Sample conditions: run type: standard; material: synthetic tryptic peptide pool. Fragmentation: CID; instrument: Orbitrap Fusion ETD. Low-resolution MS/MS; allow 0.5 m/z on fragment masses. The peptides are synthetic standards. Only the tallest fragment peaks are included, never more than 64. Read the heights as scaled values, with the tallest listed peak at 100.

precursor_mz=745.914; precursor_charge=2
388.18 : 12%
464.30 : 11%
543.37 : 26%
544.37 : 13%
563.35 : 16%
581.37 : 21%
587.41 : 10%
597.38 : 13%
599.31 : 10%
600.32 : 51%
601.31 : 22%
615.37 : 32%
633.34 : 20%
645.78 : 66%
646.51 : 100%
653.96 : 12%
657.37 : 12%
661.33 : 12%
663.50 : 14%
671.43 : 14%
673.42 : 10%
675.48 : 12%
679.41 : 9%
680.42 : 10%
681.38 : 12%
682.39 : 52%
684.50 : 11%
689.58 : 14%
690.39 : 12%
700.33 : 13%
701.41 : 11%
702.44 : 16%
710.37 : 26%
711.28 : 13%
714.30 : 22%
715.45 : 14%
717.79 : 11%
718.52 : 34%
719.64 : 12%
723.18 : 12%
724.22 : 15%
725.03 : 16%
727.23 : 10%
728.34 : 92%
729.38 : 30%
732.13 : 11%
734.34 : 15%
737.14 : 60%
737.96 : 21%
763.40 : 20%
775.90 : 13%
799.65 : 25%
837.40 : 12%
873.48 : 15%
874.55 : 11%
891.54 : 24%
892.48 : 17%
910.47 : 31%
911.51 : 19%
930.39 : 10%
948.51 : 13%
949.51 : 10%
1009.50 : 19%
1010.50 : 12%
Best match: SLPLAVFYGPLDAK
Probability correct: 99%
Mods: none; Elemental formula: C72H111N15O19; Monoisotopic mass: 1489.8181 Da; Bonds covered: 8 of 13; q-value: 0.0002; Residues the ladder does not order: L4-A5, P10-K14
Peak assignments: 464.30 = b5-H2O; 543.37 = y5; 563.35 = b6-H2O; 581.37 = b6; 597.38 = y11++; 600.32 = y6; 601.31 = y6 isotope; 645.78 = y12++; 702.44 = y13++; 728.34 = b7; 729.38 = b7 isotope; 737.14 = p-H2O++; 763.40 = y7; 873.48 = b8-H2O; 891.54 = b8; 910.47 = y8; 911.51 = y8 isotope; 948.51 = b9; 949.51 = b9 isotope; 1009.50 = y9; 1010.50 = y9 isotope